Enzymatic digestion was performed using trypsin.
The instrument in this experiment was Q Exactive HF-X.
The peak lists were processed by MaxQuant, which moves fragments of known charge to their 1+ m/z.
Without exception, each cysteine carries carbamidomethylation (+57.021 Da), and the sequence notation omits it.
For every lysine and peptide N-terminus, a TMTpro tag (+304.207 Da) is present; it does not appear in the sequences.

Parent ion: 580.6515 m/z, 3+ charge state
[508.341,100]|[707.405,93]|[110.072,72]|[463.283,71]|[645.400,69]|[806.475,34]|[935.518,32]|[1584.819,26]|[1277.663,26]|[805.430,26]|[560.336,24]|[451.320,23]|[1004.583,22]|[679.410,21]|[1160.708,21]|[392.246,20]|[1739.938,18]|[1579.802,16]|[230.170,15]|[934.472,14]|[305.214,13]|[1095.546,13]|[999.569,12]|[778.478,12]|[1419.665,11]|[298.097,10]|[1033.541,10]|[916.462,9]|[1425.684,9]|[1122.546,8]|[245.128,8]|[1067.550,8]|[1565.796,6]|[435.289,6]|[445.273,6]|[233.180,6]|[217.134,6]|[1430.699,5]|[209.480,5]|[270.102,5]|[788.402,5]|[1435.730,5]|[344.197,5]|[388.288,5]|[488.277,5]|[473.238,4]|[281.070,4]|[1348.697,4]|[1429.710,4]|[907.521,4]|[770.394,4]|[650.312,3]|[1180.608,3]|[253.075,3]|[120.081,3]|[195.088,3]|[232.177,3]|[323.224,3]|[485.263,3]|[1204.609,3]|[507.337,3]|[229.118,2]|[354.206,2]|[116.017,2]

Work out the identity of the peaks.
451.320 -> y1; 508.341 -> y2; 645.400 -> y3; 805.430 -> y4; 934.472 -> y5; 1033.541 -> y6; 1180.608 -> y7; 1277.663 -> y8; 1348.697 -> y9; 392.246 -> b1; 463.283 -> b2; 560.336 -> b3; 707.405 -> b4; 806.475 -> b5; 935.518 -> b6; 1095.546 -> b7; 788.402 -> y4-17; 916.462 -> y5-18; 445.273 -> b2-18; 435.289 -> a2; 679.410 -> a4; 778.478 -> a5; 907.521 -> a6; 1067.550 -> a7; 1739.938 -> parent; 195.088 -> internal-HG; 217.134 -> internal-PF-28; 229.118 -> internal-VE; 245.128 -> internal-PF; 270.102 -> internal-CH-28; 298.097 -> internal-CH; 344.197 -> internal-PFV; 473.238 -> internal-PFVE; 110.072 -> imm. H; 120.081 -> imm. F; 305.214 -> tag ion

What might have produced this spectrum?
{"SAPFVECHGK": 0.99}